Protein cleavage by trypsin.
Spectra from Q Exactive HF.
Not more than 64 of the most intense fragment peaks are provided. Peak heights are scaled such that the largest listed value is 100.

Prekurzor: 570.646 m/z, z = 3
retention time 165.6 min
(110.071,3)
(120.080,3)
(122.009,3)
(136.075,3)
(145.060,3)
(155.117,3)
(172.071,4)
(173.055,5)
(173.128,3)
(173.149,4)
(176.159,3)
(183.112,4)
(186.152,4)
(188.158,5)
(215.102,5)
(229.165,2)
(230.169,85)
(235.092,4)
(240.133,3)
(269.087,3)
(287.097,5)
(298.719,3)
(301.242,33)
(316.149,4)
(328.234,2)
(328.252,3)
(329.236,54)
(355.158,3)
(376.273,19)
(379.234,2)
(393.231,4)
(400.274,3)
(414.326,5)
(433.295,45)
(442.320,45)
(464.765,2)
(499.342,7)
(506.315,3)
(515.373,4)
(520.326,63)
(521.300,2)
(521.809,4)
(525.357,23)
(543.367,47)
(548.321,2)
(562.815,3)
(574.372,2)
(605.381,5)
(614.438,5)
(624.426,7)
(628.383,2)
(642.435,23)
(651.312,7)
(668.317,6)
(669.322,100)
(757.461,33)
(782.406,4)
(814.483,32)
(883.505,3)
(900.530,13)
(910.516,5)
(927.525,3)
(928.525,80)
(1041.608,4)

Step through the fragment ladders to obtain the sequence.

From precursor m/z 570.646 and charge 3+, the neutral mass comes to 1708.916 Da.

y series, C-terminal end first, starting from the mass of water plus a proton (19.018):
y1 376.273: +357.255 = K(+229.16)
y2 433.295: +57.022 = G
y3 520.326: +87.031 = S
y4 669.322: +148.996 = C(+45.99)
y5 782.406: +113.084 = L/I
Beyond the last y ion, up to the whole peptide (MH+): 927.52 = a stretch of undetermined residues

b ladder, read from the N-terminal end, beginning with a proton (1.007):
b1 329.236: +328.229 = V with the terminal +229.16
b2 442.320: +113.084 = L/I
b3 543.367: +101.047 = T
b4 642.435: +99.068 = V
b5 757.461: +115.026 = D
b6 814.483: +57.022 = G
b7 928.525: +114.042 = N
b8 1041.608: +113.083 = L/I

The matching sequence is [TMT6plex]-VITVDGNIC[Methylthio]SGK[TMT6plex], which has a calculated mass of 1708.926 Da. The ladders do not distinguish L from I.

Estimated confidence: near certain
Marked peaks: 669.322 [y4], 230.169 [tag ion], 928.525 [b7], 520.326 [y3], 329.236 [b1], 543.367 [b3], 442.320 [b2], 433.295 [y2], 757.461 [b5], 301.242 [a1], 814.483 [b6], 525.357 [b3-18], 642.435 [b4], 376.273 [y1], 900.530 [a7], 624.426 [b4-18], 651.312 [y4-18], 287.097 [int. DGN], 173.055 [int. DG], 414.326 [a2], 910.516 [b7-18], 614.438 [a4], 215.102 [int. VD], 172.071 [int. GN], 1041.608 [b8], 515.373 [a3], 782.406 [y5], 316.149 [int. TVD], 145.060 [int. SG]